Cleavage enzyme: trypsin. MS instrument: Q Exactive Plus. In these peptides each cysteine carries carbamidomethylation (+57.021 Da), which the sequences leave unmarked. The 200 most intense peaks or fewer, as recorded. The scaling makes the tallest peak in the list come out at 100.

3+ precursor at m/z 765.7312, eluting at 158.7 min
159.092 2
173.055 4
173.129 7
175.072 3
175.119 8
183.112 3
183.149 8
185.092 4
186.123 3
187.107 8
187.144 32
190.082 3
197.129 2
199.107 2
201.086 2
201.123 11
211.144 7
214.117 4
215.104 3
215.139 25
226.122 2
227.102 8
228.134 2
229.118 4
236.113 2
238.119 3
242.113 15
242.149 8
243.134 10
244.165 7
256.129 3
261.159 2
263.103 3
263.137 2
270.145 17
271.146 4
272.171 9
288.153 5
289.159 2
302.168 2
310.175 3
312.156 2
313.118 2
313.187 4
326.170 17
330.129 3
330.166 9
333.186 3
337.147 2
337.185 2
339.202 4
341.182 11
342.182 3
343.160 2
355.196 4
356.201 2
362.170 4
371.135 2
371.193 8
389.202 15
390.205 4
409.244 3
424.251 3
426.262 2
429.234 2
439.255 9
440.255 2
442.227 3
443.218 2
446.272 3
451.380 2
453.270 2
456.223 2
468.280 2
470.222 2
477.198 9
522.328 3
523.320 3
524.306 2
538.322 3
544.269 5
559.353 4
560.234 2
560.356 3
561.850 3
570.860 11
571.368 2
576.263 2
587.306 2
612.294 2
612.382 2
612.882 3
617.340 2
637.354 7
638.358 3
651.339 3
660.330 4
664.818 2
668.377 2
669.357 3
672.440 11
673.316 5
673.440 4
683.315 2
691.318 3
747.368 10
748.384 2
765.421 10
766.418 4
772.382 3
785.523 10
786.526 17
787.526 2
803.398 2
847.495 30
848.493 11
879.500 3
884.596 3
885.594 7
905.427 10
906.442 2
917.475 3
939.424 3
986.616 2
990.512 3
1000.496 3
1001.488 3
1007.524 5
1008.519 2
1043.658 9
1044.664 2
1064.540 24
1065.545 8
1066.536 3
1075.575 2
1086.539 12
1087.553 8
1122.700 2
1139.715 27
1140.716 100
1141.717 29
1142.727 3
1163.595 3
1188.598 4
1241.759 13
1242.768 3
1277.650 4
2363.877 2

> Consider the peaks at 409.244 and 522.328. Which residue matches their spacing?
The difference is 113.084, which corresponds to leucine or isoleucine (L/I), residue mass 113.084.

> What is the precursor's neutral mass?
Evaluating 3 × (m/z − 1.00728) gives 2294.172 Da.

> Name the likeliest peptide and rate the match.
TIDVDFVDINVGCPIDLVYK
Probability: 0.90

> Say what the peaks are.
310.175,y2
409.244,y3
522.328,y4
637.354,y5
847.495,y7
424.251,y7(2+)
1007.524,y8
1064.540,y9
1163.595,y10
1277.650,y11
215.139,b2
330.166,b3
429.234,b4
544.269,b5
691.318,b6
905.427,b8
990.512,y8-17
197.129,b2-18
312.156,b3-18
673.316,b6-18
772.382,b7-18
1000.496,b9-18
187.144,a2
302.168,a3
326.170,internal PID
330.129,internal DVD
343.160,internal DIN
362.170,internal VDF
439.255,internal PIDL
442.227,internal VDIN
477.198,internal DVDF
538.322,internal PIDLV
440.255,internal PIDL 13C
638.358,y5 13C
848.493,y7 13C
1008.519,y8 13C
1065.545,y9 13C